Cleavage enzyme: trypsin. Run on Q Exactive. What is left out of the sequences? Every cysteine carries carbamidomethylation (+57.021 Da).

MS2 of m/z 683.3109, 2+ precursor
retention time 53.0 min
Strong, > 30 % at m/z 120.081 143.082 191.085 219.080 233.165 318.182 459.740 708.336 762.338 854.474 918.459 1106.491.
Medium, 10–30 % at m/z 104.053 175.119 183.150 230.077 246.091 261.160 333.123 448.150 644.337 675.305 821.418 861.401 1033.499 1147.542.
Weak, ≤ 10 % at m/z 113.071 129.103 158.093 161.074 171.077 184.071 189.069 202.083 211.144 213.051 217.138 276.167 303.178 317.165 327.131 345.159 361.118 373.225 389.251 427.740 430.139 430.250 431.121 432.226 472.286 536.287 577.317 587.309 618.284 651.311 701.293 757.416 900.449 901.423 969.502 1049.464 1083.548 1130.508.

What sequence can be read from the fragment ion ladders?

With m/z 683.3109 and charge 2+, the precursor has a neutral mass of 1364.607 Da.

y series, read from the C-terminus, starting from water plus a proton (19.018):
y1 175.119: +156.101 = R
y2 276.167: +101.048 = T
y3 389.251: +113.084 = L/I
y4 536.287: +147.036 = M(+15.99)
y5 651.311: +115.024 = D
y6 708.336: +57.025 = G
y7 821.418: +113.082 = L/I
y9 1033.499: +212.081 = a gap that could be D + P
y10 1147.542: +114.043 = N
Step from the last y ion to MH+: 218.07 = a gap that could be A + M(+15.99), or M + S

b series, reading in from the N-terminus, initial value a proton (1.007):
b2 219.080: +218.073 = a gap that could be A + M(+15.99), or M + S
b3 333.123: +114.043 = N
b4 448.150: +115.027 = D

Across the two ladders, b 448.150 to the complement of y 821.418: 97.05 = P

From these steps alone: [218.073 Da]NDPLGDM[Oxidation]LTR. Each L may be isoleucine.

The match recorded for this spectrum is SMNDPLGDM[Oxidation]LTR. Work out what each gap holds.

Gap 218.073 -> SM (218.073)
Whole peptide: calculated 1364.606 Da, measured 1364.607.

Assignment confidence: very strong
Fragment ions: 104.053 -> immonium M, 158.093 -> y1-NH3, 175.119 -> y1, 183.150 -> internal PL-CO, 191.085 -> a2, 202.083 -> internal ND-CO, 211.144 -> internal PL, 219.080 -> b2, 230.077 -> internal ND, 246.091 -> internal MN, 276.167 -> y2, 327.131 -> internal NDP, 333.123 -> b3, 361.118 -> internal MND, 389.251 -> y3, 427.740 -> y8-CH4SO(2+), 430.139 -> b4-H2O, 431.121 -> b4-NH3, 448.150 -> b4, 459.740 -> y8(2+), 472.286 -> y4-CH4SO, 536.287 -> y4, 644.337 -> y6-CH4SO, 651.311 -> y5, 708.336 -> y6, 757.416 -> y7-CH4SO, 821.418 -> y7, 854.474 -> y8-CH4SO, 969.502 -> y9-CH4SO, 1033.499 -> y9, 1083.548 -> y10-CH4SO, 1130.508 -> y10-NH3, 1147.542 -> y10
Likely interfering peptide: FLGMGVSGGEEGAR/2 at m/z 683.83, with 261.160 -> b2, 303.178 -> y3, 318.182 -> b3, 618.284 -> y6, 675.305 -> y7, 762.338 -> y8, 861.401 -> y9, 1049.464 -> y11, 1106.491 -> y12